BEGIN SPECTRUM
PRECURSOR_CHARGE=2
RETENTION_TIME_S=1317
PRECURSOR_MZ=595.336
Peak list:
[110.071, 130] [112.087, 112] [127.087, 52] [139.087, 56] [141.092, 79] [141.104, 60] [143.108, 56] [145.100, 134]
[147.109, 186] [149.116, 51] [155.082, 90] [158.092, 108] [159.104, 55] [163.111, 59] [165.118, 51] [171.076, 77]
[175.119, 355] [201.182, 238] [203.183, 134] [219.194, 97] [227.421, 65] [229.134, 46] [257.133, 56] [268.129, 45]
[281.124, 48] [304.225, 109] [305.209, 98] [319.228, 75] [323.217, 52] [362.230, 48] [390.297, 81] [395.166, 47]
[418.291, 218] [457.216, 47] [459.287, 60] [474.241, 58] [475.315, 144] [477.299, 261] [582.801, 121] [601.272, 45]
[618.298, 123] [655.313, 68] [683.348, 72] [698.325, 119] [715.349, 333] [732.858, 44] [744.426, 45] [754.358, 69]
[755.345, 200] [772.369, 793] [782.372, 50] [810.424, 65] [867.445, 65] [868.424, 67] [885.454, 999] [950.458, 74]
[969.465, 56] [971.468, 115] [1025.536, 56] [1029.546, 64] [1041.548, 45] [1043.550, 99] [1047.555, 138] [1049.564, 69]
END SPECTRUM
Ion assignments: 175.119 [y(1)], 474.241 [y(6)], 618.298 [y(8)], 715.349 [y(9)], 772.369 [y(10)], 418.291 [b(1)], 475.315 [b(2)], 158.092 [y(1)-NH3], 229.134 [y(2)-NH3], 457.216 [y(6)-NH3], 601.272 [y(8)-NH3], 698.325 [y(9)-NH3], 754.358 [y(10)-H2O], 755.345 [y(10)-NH3], 390.297 [a(1)], 112.087 [R-NH3 immonium]
Ranking:
  [iTRAQ8plex]-LGPGSGGGGAR - probable, 90%
Modifications: an iTRAQ 8-plex tag on the N-terminus
Formula: C42[13C]7H84N17[15N]O16
Monoisotopic mass: 1188.6518 Da
Intensity explained: 37%
Bond coverage: 5 of 10
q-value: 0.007
Species: Capra hircus
Precursor neutral mass: 1188.657 Da
Residues the ladder does not order: G4-S5, G6-A10

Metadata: The origin of the sample is Capra hircus. Experimental condition: strain: Anhui white goat; material: ovary; itraq mix: prepubertal and pubertal ovaries. The enzyme used for digestion was trypsin. Mass spectrometer: Q Exactive HF.